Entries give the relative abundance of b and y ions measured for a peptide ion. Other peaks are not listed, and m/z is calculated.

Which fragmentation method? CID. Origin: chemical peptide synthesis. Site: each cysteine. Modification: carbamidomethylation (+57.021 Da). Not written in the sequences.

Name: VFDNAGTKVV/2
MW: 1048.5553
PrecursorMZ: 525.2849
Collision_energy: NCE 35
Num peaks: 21
217.155 9 y2
247.144 15 b2
287.682 2 y6 2+
345.250 8 y3
362.171 5 b3
402.217 1 y8 2+
417.211 24 b8 2+
446.297 3 y4
466.745 100 b9 2+
475.751 16 y9 2+
476.214 11 b4
503.319 22 y5
547.251 7 b5
574.356 9 y6
604.273 1 b6
688.399 16 y7
705.320 5 b7
803.426 72 y8
833.415 43 b8
932.484 37 b9
950.494 6 y9

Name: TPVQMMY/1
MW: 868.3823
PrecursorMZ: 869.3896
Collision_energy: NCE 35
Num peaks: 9
298.176 4 b3
313.122 3 y2
426.235 24 b4
444.162 3 y3
557.275 47 b5
572.221 13 y4
671.289 16 y5
688.316 100 b6
768.342 5 y6

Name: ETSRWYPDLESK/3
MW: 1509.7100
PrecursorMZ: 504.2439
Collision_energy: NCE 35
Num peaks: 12
234.145 2 y2
344.679 41 y6 2+
412.190 4 b6 2+
426.211 3 y7 2+
476.271 2 y4
591.298 4 y5
639.293 1 b10 2+
640.817 3 y10 2+
688.351 100 y6
691.341 2 y11 2+
823.373 2 b6
851.415 2 y7

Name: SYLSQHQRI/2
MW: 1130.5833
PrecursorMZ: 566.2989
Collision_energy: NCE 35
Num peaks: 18
251.103 38 b2
277.164 5 y4 2+
288.203 18 y2
341.193 2 y5 2+
364.187 17 b3
384.709 41 y6 2+
416.262 51 y3
441.251 95 y7 2+
451.219 9 b4
500.752 100 b8 2+
522.783 11 y8 2+
553.320 60 y4
579.277 3 b5
681.379 21 y5
716.336 26 b6
768.411 80 y6
844.395 14 b7
881.495 26 y7